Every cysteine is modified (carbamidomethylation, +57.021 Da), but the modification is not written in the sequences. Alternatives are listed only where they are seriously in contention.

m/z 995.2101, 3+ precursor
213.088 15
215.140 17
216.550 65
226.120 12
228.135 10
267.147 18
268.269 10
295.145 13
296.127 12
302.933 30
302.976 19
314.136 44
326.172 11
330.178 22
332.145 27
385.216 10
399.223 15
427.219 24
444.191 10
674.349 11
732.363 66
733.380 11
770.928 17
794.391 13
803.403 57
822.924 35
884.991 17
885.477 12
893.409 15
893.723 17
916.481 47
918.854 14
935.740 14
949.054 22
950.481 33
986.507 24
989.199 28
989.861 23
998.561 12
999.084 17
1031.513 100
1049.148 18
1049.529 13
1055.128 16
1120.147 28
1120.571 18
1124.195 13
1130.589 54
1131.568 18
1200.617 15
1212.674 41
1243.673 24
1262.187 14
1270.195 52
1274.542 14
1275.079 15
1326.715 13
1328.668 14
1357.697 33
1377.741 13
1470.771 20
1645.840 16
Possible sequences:
1) ETTIDGEELVKIGKLNLVDLAGSENIGR	90%
Modified residues: none | Molecular formula: C128H219N35O46 | Monoisotopic mass: 2982.5873 Da | Precursor error: +7.1 ppm | Cleavages seen: 15 of 27 | Protein match: Kinesin-like protein KIF11 (KIF11, P52732) | Residues: 247-274 | Precursor neutral mass: 2982.608 Da
Labelled peaks: 732.363 [y(7)+] | 803.403 [y(8)+] | 916.481 [y(9)+] | 1031.513 [y(10)+] | 1130.589 [y(11)+] | 1243.673 [y(12)+] | 1357.697 [y(13)+] | 1470.771 [y(14)+] | 884.991 [y(17)++] | 949.054 [y(18)++] | 1055.128 [y(20)++] | 1212.674 [y(23)++] | 1270.195 [y(24)++] | 1326.715 [y(25)++] | 332.145 [b(3)+] | 1328.668 [b(12)+] | 213.088 [b(2)-H2O+] | 314.136 [b(3)-H2O+] | 427.219 [b(4)-H2O+] | 989.199 [parent-H2O+++] | 215.140 [int. TI] | 228.135 [int. LN] | 399.223 [int. VDLA]

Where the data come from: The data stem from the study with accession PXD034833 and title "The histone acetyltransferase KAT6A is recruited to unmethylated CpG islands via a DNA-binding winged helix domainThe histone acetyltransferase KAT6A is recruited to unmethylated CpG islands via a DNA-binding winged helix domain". The sample was sourced from Homo sapiens. Affinity purification–mass spectrometry to identify interaction partners of the histone acetyltransferase KAT6A. FLAG-HA-tagged wild-type KAT6A, a winged helix WH1 KQ-AA DNA-binding mutant and a FLAG-HA-GFP control were stably expressed in HEK293 cells and immunoprecipitated, in biological triplicates. Sample conditions: strain: HEK293; material: cells; extract: FLAG immunoprecipitation. For digestion, trypsin was used. The instrument was Q Exactive HF, and the fragmentation method was HCD.